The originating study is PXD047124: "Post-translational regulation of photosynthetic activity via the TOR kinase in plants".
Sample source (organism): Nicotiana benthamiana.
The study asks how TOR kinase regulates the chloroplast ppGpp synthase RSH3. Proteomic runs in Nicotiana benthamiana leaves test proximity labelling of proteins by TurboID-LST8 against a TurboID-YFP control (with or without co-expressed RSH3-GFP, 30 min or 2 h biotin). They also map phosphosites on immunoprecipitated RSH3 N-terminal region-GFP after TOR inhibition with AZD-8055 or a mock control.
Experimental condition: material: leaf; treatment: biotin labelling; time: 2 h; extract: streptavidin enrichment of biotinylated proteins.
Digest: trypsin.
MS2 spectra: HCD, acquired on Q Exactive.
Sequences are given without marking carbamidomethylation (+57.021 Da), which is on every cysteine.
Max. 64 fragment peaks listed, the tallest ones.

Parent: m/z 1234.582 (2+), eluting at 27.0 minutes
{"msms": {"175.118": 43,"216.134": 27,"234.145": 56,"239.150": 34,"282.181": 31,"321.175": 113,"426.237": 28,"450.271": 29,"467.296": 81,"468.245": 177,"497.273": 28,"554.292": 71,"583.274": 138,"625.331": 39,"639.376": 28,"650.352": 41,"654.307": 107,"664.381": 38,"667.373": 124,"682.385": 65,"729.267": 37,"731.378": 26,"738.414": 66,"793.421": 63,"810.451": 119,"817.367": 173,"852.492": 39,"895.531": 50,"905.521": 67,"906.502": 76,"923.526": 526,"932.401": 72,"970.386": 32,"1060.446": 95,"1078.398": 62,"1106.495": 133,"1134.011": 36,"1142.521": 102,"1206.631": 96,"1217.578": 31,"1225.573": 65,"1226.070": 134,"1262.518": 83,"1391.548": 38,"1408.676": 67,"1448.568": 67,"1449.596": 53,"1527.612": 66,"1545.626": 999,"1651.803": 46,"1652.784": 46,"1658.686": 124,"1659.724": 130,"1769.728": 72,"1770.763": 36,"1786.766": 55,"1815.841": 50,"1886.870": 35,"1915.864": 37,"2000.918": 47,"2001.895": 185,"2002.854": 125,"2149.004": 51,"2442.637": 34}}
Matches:
1) GKAPISQQLPGESDQDYADFSSK	99%
Calculated mass: 2467.1503 Da
Intensity explained: 79%
Cleavages seen: 16 of 22
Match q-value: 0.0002
Peak assignments: 216.134 [y2-18], 234.145 [y2], 239.150 [b3-18], 282.181 [internal API], 321.175 [y3], 450.271 [b5-17], 467.296 [b5], 468.245 [y4], 554.292 [internal PISQQ], 583.274 [y5], 654.307 [y6], 664.381 [b7-18], 667.373 [internal PISQQL], 682.385 [b7], 793.421 [b8-17], 810.451 [b8], 817.367 [y7], 895.531 [a9], 905.521 [b9-18], 906.502 [b9-17], 923.526 [b9], 932.401 [y8], 1060.446 [y9], 1106.495 [y20(2+)], 1206.631 [b12], 1225.573 [prec-18(2+)], 1226.070 [prec-17(2+)], 1262.518 [y11], 1391.548 [y12], 1408.676 [b14], 1448.568 [y13], 1527.612 [y14-18], 1545.626 [y14], 1651.803 [b16], 1658.686 [y15], 1769.728 [y16-17], 1786.766 [y16], 2000.918 [b19], 2001.895 [y18]